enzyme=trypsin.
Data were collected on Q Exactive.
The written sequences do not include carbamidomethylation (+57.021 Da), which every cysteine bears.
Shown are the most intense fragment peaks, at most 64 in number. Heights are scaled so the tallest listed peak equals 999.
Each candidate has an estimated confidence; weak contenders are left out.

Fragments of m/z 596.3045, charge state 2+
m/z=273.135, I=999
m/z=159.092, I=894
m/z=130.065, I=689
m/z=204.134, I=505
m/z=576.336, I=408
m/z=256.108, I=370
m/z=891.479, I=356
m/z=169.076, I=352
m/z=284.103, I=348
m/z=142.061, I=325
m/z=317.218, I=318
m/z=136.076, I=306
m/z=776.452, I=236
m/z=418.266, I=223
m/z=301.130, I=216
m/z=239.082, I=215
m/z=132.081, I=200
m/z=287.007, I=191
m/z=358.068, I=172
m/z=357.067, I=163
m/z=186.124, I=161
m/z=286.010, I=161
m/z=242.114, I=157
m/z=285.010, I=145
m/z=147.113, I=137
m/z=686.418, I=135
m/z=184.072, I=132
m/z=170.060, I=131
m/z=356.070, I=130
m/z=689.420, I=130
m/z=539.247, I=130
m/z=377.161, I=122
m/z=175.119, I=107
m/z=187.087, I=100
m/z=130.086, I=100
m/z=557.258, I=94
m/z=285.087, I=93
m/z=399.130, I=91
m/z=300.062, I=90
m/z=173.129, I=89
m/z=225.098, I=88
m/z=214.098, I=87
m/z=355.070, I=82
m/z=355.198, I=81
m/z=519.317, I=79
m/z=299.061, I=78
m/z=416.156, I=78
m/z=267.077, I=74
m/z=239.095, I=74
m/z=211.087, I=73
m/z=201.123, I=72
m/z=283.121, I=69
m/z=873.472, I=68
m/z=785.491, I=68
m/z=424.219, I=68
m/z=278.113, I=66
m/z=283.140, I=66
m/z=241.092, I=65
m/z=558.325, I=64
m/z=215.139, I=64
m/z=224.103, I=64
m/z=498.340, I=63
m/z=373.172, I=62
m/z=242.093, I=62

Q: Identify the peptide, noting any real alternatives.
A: NWDSLGTTLGK
Conf.: 99%
Competing matches: none

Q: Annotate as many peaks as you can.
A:
| m/z | ion |
|---|---|
| 147.113 | y1 |
| 204.134 | y2 |
| 317.218 | y3 |
| 418.266 | y4 |
| 519.317 | y5 |
| 576.336 | y6 |
| 689.420 | y7 |
| 776.452 | y8 |
| 891.479 | y9 |
| 301.130 | b2 |
| 416.156 | b3 |
| 130.086 | y1-NH3 |
| 186.124 | y2-H2O |
| 558.325 | y6-H2O |
| 873.472 | y9-H2O |
| 283.121 | b2-H2O |
| 284.103 | b2-NH3 |
| 399.130 | b3-NH3 |
| 273.135 | a2 |
| 173.129 | SL-CO internal |
| 201.123 | SL internal |
| 215.139 | TL internal |
| 373.172 | DSLG internal |
| 159.092 | Imm-W |